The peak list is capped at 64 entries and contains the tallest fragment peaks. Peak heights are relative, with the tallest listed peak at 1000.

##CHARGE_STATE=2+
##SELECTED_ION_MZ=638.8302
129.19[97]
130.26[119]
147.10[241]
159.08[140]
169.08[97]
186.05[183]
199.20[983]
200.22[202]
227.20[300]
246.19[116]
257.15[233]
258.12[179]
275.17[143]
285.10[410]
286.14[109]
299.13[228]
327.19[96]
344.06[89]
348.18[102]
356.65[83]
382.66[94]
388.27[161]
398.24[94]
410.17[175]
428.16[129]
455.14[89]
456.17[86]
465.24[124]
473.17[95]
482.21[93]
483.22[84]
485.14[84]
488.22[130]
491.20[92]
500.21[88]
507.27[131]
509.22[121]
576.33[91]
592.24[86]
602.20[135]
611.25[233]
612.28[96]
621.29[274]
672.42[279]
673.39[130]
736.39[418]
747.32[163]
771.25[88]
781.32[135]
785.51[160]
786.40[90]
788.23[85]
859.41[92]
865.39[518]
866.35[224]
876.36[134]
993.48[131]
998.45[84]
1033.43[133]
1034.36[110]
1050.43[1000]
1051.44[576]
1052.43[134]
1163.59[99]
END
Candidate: LLGQEDNNFVK
Reliability: 99%
Modified residues: none | Backbone bonds with an ion: 9 of 10 | Protein: Thiazole synthase (thiG, Q112X4) | Location: 106-116 | Precursor neutral mass: 1275.646 Da
Assignments: 147.10 (y1), 246.19 (y2), 507.27 (y4), 621.29 (y5), 736.39 (y6), 865.39 (y7), 993.48 (y8), 1050.43 (y9), 1163.59 (y10), 227.20 (b2), 129.19 (y1-H2O), 1033.43 (y9-NH3), 199.20 (a2), 1034.36 (y9-NH3+i), 1051.44 (y9+i)

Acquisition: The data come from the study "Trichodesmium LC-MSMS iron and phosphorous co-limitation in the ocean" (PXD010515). This sample is of Trichodesmium erythraeum IMS101 origin. Experimental condition: strain: IMS101. Protease: trypsin. Note that the instrument was Orbitrap Fusion. Fragment m/z values are accurate only to about 0.5.